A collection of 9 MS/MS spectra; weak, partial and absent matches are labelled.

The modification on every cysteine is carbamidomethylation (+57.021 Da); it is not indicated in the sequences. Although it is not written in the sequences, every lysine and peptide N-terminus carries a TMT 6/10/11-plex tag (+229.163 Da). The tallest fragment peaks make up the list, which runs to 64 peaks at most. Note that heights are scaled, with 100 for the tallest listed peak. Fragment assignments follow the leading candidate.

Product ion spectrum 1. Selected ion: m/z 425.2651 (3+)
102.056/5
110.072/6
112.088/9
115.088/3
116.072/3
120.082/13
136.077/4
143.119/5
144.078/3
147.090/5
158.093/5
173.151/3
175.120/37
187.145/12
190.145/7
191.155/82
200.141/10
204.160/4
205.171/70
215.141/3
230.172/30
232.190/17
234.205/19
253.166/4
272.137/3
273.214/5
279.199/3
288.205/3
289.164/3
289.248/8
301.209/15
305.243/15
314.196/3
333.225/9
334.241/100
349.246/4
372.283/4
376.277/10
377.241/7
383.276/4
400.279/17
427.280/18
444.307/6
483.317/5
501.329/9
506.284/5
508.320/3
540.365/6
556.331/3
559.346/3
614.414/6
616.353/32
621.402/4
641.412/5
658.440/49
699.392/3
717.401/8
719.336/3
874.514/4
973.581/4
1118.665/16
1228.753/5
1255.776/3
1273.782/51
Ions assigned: Imm-R-NH3 (112.088); y1-NH3 (158.093); y1 (175.120); cleaved tag (230.172); a1 (273.214); y4²⁺ (279.199); b1 (301.209); y2-NH3 (314.196); a2 (372.283); internal ILR (383.276); b2 (400.279); y3-NH3 (427.280); y3 (444.307); b3-H2O (483.317); b3 (501.329); y4-NH3 (540.365); b4 (616.353); y5-NH3 (641.412); y5 (658.440); b5-H2O (699.392); b5 (717.401); y7 (874.514); y8 (973.581); prec (1273.782)
Peptide: AVTDTILRR
Posterior probability: 0.99

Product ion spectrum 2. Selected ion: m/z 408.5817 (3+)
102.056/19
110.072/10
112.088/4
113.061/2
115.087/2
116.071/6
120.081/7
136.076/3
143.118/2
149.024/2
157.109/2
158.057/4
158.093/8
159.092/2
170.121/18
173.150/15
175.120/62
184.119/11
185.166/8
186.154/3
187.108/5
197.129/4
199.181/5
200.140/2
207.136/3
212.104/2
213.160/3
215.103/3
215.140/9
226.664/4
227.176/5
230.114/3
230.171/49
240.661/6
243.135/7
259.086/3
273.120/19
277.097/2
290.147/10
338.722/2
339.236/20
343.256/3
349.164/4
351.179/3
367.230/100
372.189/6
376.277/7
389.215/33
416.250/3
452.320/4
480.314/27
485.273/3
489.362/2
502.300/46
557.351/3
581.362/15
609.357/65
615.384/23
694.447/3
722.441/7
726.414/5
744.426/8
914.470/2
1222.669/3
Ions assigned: Imm-E (102.056); Imm-H (110.072); Imm-R-NH3 (112.088); y1-H2O (157.109); y1-NH3 (158.093); y1 (175.120); b1²⁺ (184.119); internal LV-CO (185.166); internal VD-CO (187.108); internal IL-CO (199.181); internal LV (213.160); internal VD (215.103); internal LE-CO (215.140); internal IL (227.176); cleaved tag (230.171); b2²⁺ (240.661); internal LE (243.135); y2-NH3 (273.120); y2 (290.147); a1 (339.236); b1 (367.230); y3-NH3 (372.189); y3 (389.215); a2 (452.320); b2 (480.314); y4-NH3 (485.273); y4 (502.300); a3 (581.362); b3 (609.357); y5 (615.384); a4 (694.447); b4 (722.441); y6-H2O (726.414); y6 (744.426)
Peptide: HLEILVDR
Posterior probability: 0.99

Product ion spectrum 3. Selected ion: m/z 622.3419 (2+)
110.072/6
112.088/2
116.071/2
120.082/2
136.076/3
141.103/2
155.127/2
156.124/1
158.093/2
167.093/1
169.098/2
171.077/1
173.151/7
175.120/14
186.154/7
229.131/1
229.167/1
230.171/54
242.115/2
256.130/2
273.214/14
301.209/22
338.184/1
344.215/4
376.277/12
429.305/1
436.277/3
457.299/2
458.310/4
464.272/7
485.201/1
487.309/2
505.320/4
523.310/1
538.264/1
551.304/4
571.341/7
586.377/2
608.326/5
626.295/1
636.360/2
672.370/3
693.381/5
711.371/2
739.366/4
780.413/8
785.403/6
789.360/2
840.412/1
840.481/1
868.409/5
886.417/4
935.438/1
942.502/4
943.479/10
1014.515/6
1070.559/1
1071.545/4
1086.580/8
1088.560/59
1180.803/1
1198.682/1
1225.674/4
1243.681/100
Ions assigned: Imm-Y (136.076); cleaved tag (230.171); a1 (273.214); b1 (301.209); y1 (376.277); a2 (436.277); b2 (464.272); y2-H2O (487.309); y2 (505.320); a3 (523.310); b3 (551.304); b4 (608.326); y3 (636.360); y4 (693.381); a5 (711.371); b5 (739.366); y5 (780.413); a6 (840.412); b6 (868.409); y6 (943.479); prec (1243.681)
Peptide: AYSGMEK
Posterior probability: 0.99

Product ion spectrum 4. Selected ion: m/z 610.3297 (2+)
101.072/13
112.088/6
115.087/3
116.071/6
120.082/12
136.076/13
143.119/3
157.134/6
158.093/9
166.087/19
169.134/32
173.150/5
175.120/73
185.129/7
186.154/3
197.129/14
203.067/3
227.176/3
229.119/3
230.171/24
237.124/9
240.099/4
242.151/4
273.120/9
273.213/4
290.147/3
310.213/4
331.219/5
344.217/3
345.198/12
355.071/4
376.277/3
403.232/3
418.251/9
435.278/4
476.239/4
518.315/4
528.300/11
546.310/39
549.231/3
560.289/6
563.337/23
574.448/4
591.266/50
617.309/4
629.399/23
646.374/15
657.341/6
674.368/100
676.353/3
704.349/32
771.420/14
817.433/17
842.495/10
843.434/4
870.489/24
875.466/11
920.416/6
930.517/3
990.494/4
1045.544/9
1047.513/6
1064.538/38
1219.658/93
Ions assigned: Imm-R-NH3 (112.088); y1-NH3 (158.093); y1 (175.120); cleaved tag (230.171); y2-NH3 (273.120); y2 (290.147); b1 (345.198); y3 (403.232); b2 (476.239); b3 (591.266); y5 (629.399); a4 (676.353); b4 (704.349); b5 (817.433); y7 (875.466); b6 (930.517); b7 (1045.544); prec (1219.658)
Peptide: DMDIILDR
Posterior probability: 0.99

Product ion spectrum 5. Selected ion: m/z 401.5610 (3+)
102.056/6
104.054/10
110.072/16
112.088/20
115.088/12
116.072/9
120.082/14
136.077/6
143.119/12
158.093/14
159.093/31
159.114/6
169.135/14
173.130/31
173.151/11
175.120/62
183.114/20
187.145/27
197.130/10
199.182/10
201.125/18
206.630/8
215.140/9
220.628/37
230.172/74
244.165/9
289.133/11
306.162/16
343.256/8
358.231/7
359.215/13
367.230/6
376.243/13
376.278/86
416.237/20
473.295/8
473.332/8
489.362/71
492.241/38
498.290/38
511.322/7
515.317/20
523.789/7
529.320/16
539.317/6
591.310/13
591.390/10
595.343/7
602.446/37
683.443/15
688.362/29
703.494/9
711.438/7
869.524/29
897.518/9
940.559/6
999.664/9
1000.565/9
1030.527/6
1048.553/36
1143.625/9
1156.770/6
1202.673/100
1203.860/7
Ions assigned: Imm-E (102.056); Imm-M (104.054); Imm-R-NH3 (112.088); y1-NH3 (158.093); Imm-W (159.093); y1 (175.120); cleaved tag (230.172); y2-NH3 (289.133); y2 (306.162); b1 (359.215); y3 (492.241); b2-NH3 (498.290); b2 (515.317); y4 (591.310); b3-NH3 (595.343); a4 (683.443); y5 (688.362); b4 (711.438); a5 (869.524); b5 (897.518); prec (1202.673)
Peptide: ERPVWMR
Posterior probability: 0.99

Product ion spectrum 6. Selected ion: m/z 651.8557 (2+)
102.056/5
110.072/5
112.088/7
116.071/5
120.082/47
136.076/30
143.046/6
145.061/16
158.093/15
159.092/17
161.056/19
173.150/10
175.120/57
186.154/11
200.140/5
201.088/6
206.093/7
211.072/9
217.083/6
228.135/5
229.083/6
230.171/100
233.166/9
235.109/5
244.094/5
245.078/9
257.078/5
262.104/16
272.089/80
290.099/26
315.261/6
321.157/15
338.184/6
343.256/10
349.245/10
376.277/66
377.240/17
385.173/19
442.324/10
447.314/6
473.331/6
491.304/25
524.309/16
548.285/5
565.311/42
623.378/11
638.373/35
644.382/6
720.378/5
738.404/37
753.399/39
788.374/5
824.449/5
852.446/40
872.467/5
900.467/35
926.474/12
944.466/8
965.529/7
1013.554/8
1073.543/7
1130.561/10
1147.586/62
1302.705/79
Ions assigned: Imm-R-NH3 (112.088); Imm-F (120.082); Imm-Y (136.076); y1-NH3 (158.093); y1 (175.120); cleaved tag (230.171); y2-NH3 (321.157); y2 (338.184); a1 (349.245); b1 (377.240); b2 (524.309); y4-NH3 (548.285); y4 (565.311); b3 (623.378); b4 (738.404); a5 (824.449); b5 (852.446); y7 (926.474); b6 (965.529); prec (1302.705)
Peptide: FFVDNIYR
Posterior probability: 0.99

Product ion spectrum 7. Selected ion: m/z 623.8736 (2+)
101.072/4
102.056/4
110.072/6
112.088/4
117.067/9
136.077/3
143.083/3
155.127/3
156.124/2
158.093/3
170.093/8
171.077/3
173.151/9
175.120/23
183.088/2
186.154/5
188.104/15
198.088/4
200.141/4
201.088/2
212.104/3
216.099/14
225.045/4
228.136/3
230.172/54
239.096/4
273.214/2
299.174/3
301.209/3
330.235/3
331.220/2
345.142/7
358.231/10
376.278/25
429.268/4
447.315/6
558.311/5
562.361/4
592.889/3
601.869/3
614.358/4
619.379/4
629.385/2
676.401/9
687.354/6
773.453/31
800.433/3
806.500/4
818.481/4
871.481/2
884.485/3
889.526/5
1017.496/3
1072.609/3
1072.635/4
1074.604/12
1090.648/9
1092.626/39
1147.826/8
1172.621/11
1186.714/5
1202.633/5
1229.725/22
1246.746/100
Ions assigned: Imm-Q (101.072); Imm-E (102.056); cleaved tag (230.172); a1 (330.235); b1 (358.231); y1 (376.278); b2 (429.268); y2 (447.315); b3 (558.311); b4 (687.354); b5 (800.433); y5 (818.481); b6 (871.481); y6 (889.526); prec (1246.746)
Peptide: QAEEIAK
Posterior probability: 0.70

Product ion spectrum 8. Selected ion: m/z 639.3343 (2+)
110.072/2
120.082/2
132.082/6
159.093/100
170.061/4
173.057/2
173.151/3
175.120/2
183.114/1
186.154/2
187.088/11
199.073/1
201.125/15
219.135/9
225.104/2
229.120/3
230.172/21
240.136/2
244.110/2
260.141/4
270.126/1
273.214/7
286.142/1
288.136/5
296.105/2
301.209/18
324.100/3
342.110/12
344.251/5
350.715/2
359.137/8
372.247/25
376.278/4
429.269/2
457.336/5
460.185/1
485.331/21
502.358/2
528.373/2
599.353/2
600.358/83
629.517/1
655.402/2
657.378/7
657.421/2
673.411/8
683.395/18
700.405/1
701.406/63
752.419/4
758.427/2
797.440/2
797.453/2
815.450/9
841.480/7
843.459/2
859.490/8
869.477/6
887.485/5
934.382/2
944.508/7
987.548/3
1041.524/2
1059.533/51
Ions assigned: Imm-W (159.093); internal GD (173.057); y2-H2O (201.125); y2 (219.135); internal LD (229.120); cleaved tag (230.172); internal WG (244.110); internal TW-CO (260.141); internal TW-H2O (270.126); a1 (273.214); internal GDI (286.142); internal TW (288.136); b1 (301.209); a2 (344.251); internal WGD (359.137); b2 (372.247); a3 (457.336); internal DTWG (460.185); b3 (485.331); b4 (600.358); a5 (673.411); b5-H2O (683.395); b5 (701.406); a6 (859.490); b6-H2O (869.477); b6 (887.485); b7 (944.508); b8-H2O (1041.524); b8 (1059.533)
Peptide: AALDTWGDIS
Posterior probability: 0.99

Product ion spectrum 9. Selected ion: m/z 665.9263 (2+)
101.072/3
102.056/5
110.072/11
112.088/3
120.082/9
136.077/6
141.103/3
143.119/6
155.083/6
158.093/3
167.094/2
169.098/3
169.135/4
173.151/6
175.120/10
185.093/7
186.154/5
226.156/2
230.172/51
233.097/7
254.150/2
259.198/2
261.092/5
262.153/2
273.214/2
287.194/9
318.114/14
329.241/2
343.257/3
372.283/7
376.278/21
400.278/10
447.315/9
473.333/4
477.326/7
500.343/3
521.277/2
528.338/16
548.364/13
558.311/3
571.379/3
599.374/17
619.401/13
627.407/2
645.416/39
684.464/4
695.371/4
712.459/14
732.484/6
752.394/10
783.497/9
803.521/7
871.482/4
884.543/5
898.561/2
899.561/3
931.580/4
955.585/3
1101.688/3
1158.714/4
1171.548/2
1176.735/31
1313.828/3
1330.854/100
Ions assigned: Imm-Q (101.072); cleaved tag (230.172); a1 (259.198); b1 (287.194); a2 (372.283); y1 (376.278); b2 (400.278); y2 (447.315); a3 (500.343); b3 (528.338); y3 (548.364); a4 (571.379); b4 (599.374); y4 (619.401); a5 (684.464); b5 (712.459); y5 (732.484); b6 (783.497); y6 (803.521); b7 (884.543); y7 (931.580); b8 (955.585); prec (1330.854)
Peptide: GLQAIATAK
Posterior probability: 0.99

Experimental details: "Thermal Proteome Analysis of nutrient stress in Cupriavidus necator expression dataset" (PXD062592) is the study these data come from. Derived from Cupriavidus necator H16. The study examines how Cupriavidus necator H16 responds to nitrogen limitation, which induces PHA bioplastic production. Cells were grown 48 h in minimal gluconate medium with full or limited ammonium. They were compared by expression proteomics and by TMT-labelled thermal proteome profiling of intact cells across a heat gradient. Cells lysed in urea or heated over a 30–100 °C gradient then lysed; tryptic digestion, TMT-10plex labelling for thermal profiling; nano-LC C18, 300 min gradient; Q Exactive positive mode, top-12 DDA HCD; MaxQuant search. Proteins were proteolysed with trypsin. Tandem mass spectra were obtained on Q Exactive. Processing: isotope clusters collapsed and converted to charge 1; other peaks left as measured.